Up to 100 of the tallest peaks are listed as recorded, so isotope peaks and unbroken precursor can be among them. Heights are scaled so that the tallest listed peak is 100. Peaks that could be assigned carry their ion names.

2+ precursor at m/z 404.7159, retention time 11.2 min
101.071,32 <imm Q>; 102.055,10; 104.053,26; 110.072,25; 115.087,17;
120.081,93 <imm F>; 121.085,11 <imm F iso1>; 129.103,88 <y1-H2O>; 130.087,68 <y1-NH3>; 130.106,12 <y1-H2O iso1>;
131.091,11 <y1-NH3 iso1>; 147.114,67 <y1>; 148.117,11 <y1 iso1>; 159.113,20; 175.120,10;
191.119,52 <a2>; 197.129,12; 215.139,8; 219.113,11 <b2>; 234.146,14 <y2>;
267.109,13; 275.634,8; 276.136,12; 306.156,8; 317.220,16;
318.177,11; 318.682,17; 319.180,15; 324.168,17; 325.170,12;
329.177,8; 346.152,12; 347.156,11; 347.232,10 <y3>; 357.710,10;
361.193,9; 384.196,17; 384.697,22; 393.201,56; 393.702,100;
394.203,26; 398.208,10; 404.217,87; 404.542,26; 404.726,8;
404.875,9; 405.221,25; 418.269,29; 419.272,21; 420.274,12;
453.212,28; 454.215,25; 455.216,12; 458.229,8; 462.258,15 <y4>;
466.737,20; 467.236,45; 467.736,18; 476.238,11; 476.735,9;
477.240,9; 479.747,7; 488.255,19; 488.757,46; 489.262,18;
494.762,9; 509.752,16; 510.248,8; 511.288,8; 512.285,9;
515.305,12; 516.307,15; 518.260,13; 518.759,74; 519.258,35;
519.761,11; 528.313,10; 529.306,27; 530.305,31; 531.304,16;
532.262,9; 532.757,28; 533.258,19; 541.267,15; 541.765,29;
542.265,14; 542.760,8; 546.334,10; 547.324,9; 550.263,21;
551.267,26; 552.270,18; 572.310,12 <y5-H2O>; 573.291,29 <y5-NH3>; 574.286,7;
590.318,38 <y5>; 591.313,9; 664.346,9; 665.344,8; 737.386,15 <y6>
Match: AFQDLSK - 99%
PTMs: none; Formula: C36H57N9O12; Theoretical neutral mass: 807.4127 Da; Mass error: +5.7 ppm; Bonds covered: 6 of 6; From protein: Cell wall-binding protein (DEACI_0395, A0A8S0W1R5); Protein positions: 578-584; Organism: Acididesulfobacillus acetoxydans; Stretches of unproven order: none
Probable co-eluting peptide: SVHEPLQTGLK, 3+, precursor 403.56. Ions: y3 317.22, b3 324.17, y4 418.27, b4 453.21, b5 550.26

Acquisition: Sample organism: Acididesulfobacillus acetoxydans. Conditions of this sample: strain: DSM 29876; material: cells; medium: anoxic basal medium with glycerol and yeast extract; time: mid-exponential phase; treatment: nitrate as electron acceptor (20 mM nitrate). The peptides come from proteins digested with trypsin. Acquisition details: instrument Orbitrap Exploris 480, fragmentation HCD.